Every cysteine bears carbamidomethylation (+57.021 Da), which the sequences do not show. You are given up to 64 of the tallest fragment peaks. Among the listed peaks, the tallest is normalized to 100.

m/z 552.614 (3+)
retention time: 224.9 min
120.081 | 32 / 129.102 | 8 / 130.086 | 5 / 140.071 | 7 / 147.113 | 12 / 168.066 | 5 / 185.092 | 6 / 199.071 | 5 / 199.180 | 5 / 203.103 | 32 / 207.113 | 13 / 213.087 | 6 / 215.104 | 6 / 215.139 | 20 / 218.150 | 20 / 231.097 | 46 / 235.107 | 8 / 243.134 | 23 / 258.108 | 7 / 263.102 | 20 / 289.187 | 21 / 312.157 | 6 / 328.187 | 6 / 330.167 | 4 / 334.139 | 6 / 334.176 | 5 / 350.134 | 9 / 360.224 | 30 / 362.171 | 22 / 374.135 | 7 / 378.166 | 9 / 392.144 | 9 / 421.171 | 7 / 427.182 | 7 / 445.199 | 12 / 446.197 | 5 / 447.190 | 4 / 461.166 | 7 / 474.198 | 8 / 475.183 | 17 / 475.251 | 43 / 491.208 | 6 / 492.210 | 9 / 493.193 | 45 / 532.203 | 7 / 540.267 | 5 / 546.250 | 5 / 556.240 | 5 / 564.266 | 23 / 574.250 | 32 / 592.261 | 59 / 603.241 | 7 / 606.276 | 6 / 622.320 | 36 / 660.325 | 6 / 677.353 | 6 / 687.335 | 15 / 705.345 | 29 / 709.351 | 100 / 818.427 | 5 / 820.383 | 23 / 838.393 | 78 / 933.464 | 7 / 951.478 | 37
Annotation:
120.081,immonium F
129.102,y1-18
130.086,y1-17
147.113,y1
203.103,a2
207.113,internal-SF-28
213.087,b2-18
215.104,internal-DV
215.139,internal-LE-28
218.150,y2
231.097,b2
235.107,internal-SF
243.134,internal-LE
258.108,internal-DAA
263.102,internal-FD
289.187,y3
312.157,internal-LES-18
328.187,internal-DVI
330.167,internal-LES
334.139,internal-FDA
350.134,internal-SFD
360.224,y4
362.171,internal-FDV
374.135,internal-EFD-18
378.166,b3
392.144,internal-EFD
421.171,internal-SFDA
475.183,b4-18
475.251,y5
493.193,b4
564.266,a5
574.250,b5-18
592.261,b5
622.320,y6
677.353,a6
687.335,b6-18
705.345,b6
709.351,y7
818.427,b7
820.383,y8-18
838.393,y8
933.464,y9-18
951.478,y9
First choice: TEFDVILESFDAAAK 0.90
Mods: none
Elemental formula: C75H114N16O26
Calculated monoisotopic mass: 1654.8090 Da
Explained intensity: 88%
Bonds covered: 13 of 14

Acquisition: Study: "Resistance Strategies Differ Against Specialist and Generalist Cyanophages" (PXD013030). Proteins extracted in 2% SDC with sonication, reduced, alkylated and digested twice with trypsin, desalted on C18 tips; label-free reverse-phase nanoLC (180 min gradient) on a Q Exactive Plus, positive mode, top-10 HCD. Experimental condition: organism: Synechococcus; treatment: cyanophage infection. Proteins were proteolysed with trypsin. Fragmented using HCD.